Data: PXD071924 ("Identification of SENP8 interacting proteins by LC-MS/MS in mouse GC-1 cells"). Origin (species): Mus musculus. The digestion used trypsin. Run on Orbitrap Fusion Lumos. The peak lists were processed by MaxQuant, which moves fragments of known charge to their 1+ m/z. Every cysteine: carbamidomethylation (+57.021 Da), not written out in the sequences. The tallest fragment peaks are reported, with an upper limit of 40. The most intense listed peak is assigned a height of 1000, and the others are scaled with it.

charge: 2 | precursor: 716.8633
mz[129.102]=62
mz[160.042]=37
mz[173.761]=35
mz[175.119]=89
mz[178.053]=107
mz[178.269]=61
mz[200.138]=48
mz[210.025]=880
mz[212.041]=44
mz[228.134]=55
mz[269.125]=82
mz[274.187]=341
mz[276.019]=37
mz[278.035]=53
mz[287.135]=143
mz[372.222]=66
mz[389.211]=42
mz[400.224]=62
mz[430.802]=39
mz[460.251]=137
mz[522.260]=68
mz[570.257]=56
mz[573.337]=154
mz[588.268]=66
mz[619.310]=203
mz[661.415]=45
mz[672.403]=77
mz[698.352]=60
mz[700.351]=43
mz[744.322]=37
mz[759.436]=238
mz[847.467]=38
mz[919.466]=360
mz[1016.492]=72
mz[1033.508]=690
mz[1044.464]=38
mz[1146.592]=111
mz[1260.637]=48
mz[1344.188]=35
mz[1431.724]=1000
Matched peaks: 175.119 [y1 +R]; 274.187 [y2 +V]; 389.211 [y3 +D]; 460.251 [y4 +A]; 573.337 [y5 +I]; 672.403 [y6 +V]; 759.436 [y7 +S]; 919.466 [y8 +C]; 1033.508 [y9 +N]; 1146.592 [y10 +L]; 1260.637 [y11 +N]; 287.135 [b3 +ATN]; 269.125 [b3-H2O]; 200.138 [internal NL-CO]; 228.134 [internal NL]
Leading candidate: ATNLNCSVIADVR
Probability: 0.99
Molecular formula: C58H101N19O21S
Intensity explained: 45%
Neutral mass: 1431.712 Da
Stretches of unproven order: A1-T2